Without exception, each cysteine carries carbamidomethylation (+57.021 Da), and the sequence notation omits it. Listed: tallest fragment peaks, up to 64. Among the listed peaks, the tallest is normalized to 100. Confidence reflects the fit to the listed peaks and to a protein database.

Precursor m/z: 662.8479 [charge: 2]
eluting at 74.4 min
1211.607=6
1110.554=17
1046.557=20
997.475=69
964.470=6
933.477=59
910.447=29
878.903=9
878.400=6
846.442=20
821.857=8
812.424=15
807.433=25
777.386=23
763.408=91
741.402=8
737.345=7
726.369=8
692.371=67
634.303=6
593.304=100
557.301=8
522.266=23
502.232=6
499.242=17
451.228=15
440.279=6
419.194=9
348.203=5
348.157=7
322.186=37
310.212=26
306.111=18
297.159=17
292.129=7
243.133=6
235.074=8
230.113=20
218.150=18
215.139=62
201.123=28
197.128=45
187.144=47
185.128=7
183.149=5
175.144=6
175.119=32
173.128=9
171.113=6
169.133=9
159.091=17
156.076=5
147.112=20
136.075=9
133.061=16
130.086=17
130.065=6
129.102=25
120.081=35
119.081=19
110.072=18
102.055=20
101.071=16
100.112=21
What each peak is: 102.055 imm(E), 120.081 imm(F), 171.113 int(AV), 173.128 int(LS-CO), 175.119 y1, 187.144 a2, 197.128 b2-H2O, 201.123 int(LS), 215.139 b2, 235.074 int(SM(ox)), 306.111 int(SM(ox)A), 310.212 b3-H2O, 322.186 y2, 348.157 int(LSM(ox)), 419.194 int(LSM(ox)A), 451.228 y3, 499.242 y9++, 522.266 y4, 593.304 y5, 692.371 y6, 763.408 y7, 846.442 y8-CH4SO, 910.447 y8, 933.477 y9-CH4SO, 997.475 y9, 1046.557 y10-CH4SO, 1110.554 y10, 1211.607 y11
Best candidate: LTLSM(ox)AVAAEFR, probability 0.99
PTMs: oxidation on M5 | Calculated mass: 1323.6857 Da | Intensity explained: 68% | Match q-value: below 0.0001 | Protein match: Transcriptional regulator protein Pur-beta (Purb, O35295) | Protein positions: 85-96 | Taxon: Mus musculus | Order not shown by the fragments: none

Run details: Biological source: Mus musculus. Sample details: material: brain lysate; extract: RNA pulldown eluate (biotin elution). The protease here was trypsin. Spectrometer: Q Exactive HF.